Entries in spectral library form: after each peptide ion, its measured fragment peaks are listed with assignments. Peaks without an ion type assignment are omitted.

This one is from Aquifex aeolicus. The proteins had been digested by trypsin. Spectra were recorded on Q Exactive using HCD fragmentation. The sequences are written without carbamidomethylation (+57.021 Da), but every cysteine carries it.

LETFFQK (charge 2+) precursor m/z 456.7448
m/z=215.139, ab=100.0, ion=a2
m/z=221.130, ab=14.7, ion=internal-TF-CO
m/z=243.135, ab=39.0, ion=b2
m/z=249.123, ab=11.3, ion=internal-TF
m/z=258.145, ab=21.8, ion=y2-NH3
m/z=275.172, ab=18.1, ion=y2
m/z=276.134, ab=26.0, ion=internal-FQ
m/z=422.239, ab=33.5, ion=y3
m/z=569.313, ab=17.4, ion=y4
m/z=670.355, ab=78.9, ion=y5
m/z=781.389, ab=24.5, ion=y6-H2O
m/z=799.401, ab=38.7, ion=y6
Reliability: 99%

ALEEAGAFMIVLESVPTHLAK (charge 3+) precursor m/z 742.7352
m/z=157.133, ab=100.0, ion=a2
m/z=185.128, ab=66.7, ion=b2
m/z=185.164, ab=12.0, ion=internal-IV-CO
m/z=201.123, ab=11.4, ion=y2-NH3
m/z=213.159, ab=9.1, ion=internal-IV
m/z=215.138, ab=14.5, ion=internal-LE-CO
m/z=231.097, ab=22.9, ion=internal-EE-CO
m/z=241.082, ab=11.2, ion=internal-EE-H2O
m/z=243.134, ab=16.9, ion=internal-LE
m/z=245.130, ab=7.0, ion=internal-MI
m/z=259.091, ab=18.6, ion=internal-EE
m/z=276.133, ab=8.0, ion=internal-GAF
m/z=314.169, ab=18.8, ion=b3
m/z=322.185, ab=14.8, ion=internal-HLA
m/z=443.211, ab=8.0, ion=b4
m/z=449.248, ab=12.2, ion=internal-PTHL
m/z=468.292, ab=7.8, ion=y4
m/z=666.393, ab=93.9, ion=y6
m/z=765.460, ab=14.7, ion=y7
m/z=789.377, ab=6.8, ion=b8
m/z=852.495, ab=44.0, ion=y8
m/z=963.522, ab=8.0, ion=y9-H2O
m/z=981.530, ab=54.1, ion=y9
m/z=1094.618, ab=64.5, ion=y10
m/z=1193.685, ab=64.4, ion=y11
m/z=1306.775, ab=24.5, ion=y12
m/z=1437.813, ab=14.7, ion=y13
m/z=1584.870, ab=7.8, ion=y14
Reliability: 99%